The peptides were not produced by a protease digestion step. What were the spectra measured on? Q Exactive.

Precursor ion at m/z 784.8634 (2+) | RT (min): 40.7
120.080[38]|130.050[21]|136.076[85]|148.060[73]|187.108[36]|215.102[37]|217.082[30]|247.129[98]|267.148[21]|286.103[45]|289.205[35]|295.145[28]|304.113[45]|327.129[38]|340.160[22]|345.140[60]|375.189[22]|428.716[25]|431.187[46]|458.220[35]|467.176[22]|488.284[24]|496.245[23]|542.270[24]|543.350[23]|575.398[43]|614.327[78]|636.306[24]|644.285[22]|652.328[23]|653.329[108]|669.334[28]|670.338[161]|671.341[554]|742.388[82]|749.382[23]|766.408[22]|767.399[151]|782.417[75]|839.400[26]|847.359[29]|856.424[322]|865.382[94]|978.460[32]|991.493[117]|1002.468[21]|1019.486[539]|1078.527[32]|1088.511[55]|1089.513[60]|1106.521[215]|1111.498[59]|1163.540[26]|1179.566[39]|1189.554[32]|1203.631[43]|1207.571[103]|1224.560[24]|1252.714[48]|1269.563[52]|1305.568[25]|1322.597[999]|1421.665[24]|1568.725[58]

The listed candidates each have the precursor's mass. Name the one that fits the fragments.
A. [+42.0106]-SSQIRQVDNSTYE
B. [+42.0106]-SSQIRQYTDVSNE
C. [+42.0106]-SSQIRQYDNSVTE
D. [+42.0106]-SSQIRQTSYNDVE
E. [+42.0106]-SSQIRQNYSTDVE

Answer: E, [+42.0106]-SSQIRQNYSTDVE. Per candidate, the matched b and y ions number 9 for A, 9 for B, 9 for C, 12 for D and 16 for E.

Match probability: 99%
Peak annotations: 1322.60 -> b11 | 1019.49 -> b8 | 856.42 -> b7 | 1106.52 -> b9 | 991.49 -> a8 | 1207.57 -> b10 | 247.13 -> y2 | 136.08 -> imm. Y | 742.39 -> b6 | 614.33 -> b5 | 148.06 -> y1 | 345.14 -> b3 | 1089.51 -> b9-H2O iso1 | 1111.50 -> y9 | 1568.73 -> precursor | 1088.51 -> b9-H2O | 304.11 -> int STD | 286.10 -> int STD-H2O | 327.13 -> b3-H2O | 215.10 -> int DV | 187.11 -> int DV-CO | 458.22 -> b4 | 1189.55 -> b10-H2O | 1078.53 -> a9 | 217.08 -> b2 | 839.40 -> b7-NH3 | 1305.57 -> b11-NH3 | 428.72 -> b7++ | 1421.67 -> b12 | 467.18 -> int YSTD | 130.05 -> b1 | 1002.47 -> b8-NH3